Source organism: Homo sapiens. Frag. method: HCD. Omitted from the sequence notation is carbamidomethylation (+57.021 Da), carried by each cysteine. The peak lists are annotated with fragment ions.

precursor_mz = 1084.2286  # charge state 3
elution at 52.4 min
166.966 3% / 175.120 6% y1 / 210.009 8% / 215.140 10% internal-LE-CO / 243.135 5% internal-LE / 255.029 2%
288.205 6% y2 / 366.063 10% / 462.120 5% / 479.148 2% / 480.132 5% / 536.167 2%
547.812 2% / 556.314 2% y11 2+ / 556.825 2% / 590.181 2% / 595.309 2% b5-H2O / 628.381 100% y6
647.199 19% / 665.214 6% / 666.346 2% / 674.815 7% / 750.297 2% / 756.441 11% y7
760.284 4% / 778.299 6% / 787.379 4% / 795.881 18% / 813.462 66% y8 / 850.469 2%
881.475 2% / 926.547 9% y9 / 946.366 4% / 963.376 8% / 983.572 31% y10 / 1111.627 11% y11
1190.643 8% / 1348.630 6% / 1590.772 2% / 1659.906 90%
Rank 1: [Acetyl]-ELQISNNRLEDAGVRELCQGLGQPGSVLR
Match confidence: fairly confident, 90%
Modifications: acetylation on the N-terminus | Molecular formula: C135H228N44O47S | Theoretical neutral mass: 3249.6524 Da | Matched intensity: 52% | Bonds covered: 8 of 28 | From protein: Ribonuclease inhibitor (RNH1, P13489) | Precursor neutral mass: 3249.664 Da | Order not fixed by the main ion series: E1-C18, P24-V27